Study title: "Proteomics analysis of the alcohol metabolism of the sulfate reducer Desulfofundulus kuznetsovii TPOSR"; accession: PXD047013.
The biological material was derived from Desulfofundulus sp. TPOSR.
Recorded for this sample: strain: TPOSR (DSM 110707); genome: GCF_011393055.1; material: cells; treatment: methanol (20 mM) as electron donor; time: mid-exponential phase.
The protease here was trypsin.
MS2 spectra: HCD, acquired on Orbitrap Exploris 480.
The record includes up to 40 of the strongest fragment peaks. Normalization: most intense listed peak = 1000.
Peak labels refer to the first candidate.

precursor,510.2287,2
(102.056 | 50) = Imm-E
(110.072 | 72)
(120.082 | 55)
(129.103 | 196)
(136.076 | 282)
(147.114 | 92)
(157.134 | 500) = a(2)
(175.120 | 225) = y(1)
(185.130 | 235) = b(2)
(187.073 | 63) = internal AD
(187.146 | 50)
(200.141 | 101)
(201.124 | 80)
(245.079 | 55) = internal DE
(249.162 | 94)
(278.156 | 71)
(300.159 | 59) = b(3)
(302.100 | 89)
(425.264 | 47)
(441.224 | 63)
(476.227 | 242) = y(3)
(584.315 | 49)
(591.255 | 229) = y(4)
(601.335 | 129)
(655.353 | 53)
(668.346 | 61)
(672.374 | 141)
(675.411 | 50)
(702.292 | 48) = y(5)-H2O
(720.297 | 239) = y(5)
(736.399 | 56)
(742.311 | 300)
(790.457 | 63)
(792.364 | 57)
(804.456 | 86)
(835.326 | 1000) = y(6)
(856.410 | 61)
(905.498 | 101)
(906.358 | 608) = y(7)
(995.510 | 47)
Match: LADEDWDR, probability 0.99
Modifications: none
Formula: C43H62N12O17
Error: +7.1 ppm
Matched intensity: 58%
Neutral mass: 1018.443 Da